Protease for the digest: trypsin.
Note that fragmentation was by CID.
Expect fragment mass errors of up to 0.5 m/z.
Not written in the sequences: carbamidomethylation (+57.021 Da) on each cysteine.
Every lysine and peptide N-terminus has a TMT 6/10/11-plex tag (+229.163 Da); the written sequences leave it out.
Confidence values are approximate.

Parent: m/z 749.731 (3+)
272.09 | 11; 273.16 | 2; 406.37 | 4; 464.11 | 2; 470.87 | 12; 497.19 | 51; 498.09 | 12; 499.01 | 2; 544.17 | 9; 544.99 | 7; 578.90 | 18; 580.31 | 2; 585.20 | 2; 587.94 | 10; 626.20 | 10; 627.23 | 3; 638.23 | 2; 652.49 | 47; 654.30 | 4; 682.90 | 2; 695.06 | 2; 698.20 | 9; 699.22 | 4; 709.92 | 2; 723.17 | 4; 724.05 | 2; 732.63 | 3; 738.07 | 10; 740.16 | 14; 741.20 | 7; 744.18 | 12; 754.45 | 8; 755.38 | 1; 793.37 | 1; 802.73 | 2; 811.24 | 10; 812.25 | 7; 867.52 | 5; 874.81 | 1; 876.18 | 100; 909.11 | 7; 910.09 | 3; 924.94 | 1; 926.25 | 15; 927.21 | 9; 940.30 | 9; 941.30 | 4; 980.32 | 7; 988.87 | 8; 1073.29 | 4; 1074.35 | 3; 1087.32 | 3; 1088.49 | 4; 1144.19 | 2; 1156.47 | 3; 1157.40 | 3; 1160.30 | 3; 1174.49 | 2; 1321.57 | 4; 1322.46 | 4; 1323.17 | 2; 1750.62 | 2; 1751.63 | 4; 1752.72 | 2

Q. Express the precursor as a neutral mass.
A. 2246.171 Da, obtained as 3 × (m/z − 1.00728).

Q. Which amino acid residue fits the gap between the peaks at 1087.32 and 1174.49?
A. The separation is 87.17, consistent with serine (S) at residue mass 87.03.

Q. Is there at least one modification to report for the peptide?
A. Modifications to report: none.

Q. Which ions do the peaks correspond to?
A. 272.09 [y2+] | 470.87 [b6++] | 497.19 [y4+] | 498.09 [y4+ isotope] | 544.17 [b7++] | 578.90 [b8-H2O++] | 585.20 [b3+] | 587.94 [b8++] | 626.20 [y5+] | 627.23 [y5+ isotope] | 652.49 [b9-H2O++] | 654.30 [y10++] | 698.20 [b4+] | 699.22 [b4+ isotope] | 723.17 [y6-NH3+] | 740.16 [y6+] | 741.20 [y6+ isotope] | 754.45 [b10++] | 811.24 [b5+ or b11++] | 876.18 [b12++] | 926.25 [y7+] | 927.21 [y7+ isotope] | 940.30 [b6+] | 941.30 [b6+ isotope] | 988.87 [b14++] | 1073.29 [y8+] | 1087.32 [b7+] | 1156.47 [b8-H2O+] | 1157.40 [b8-NH3+] | 1160.30 [y9+] | 1174.49 [b8+] | 1321.57 [b9+] | 1322.46 [b9+ isotope]

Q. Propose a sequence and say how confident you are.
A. NQLLLEFSFWNEPQPR (prob. 99%)

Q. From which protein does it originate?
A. Protein NipSnap homolog 1 (Nipsnap1, O55125), residues 164 to 179.

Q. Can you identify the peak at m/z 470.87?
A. m/z 470.87, ion b6++, the first 6 residues (NQLLLE), charge 2+.

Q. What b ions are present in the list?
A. b3, b4, b6, b7, b8, b9, b10, b12 and b14.

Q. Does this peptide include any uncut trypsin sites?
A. Missed sites: 0.